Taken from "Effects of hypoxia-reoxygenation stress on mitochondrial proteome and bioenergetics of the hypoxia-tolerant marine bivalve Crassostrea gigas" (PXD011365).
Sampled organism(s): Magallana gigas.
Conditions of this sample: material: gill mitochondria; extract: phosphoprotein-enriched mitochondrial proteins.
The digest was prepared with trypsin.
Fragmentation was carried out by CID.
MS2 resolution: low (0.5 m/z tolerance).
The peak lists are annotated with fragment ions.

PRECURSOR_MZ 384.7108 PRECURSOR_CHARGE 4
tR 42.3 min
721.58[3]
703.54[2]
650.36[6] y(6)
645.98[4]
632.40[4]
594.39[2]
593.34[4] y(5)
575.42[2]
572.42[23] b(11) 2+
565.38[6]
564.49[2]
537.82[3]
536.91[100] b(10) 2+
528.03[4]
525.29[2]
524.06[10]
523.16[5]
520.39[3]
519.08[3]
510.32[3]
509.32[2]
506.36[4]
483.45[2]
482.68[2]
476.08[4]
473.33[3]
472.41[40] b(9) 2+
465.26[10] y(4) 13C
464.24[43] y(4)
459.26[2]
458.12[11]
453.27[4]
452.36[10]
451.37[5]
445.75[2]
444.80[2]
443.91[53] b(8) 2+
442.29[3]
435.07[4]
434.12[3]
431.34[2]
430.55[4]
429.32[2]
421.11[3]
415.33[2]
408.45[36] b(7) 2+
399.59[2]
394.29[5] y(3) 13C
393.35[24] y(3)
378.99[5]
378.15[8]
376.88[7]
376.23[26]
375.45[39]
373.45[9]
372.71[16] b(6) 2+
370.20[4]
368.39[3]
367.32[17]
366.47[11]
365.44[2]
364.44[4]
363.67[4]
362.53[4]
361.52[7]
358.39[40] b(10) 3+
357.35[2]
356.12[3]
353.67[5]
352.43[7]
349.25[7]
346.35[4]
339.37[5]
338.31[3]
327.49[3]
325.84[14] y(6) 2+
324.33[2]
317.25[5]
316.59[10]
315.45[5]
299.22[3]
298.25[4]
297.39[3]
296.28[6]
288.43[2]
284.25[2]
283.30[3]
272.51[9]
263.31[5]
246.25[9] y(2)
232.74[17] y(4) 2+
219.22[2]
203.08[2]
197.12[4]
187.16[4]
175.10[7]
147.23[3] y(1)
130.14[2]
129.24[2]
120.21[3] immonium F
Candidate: KKFENPAAGEAFVK (almost certain)
Mods: none
Elemental formula: C71H110N18O20
Calculated monoisotopic mass: 1534.8144 Da
Mass error: -0.2 ppm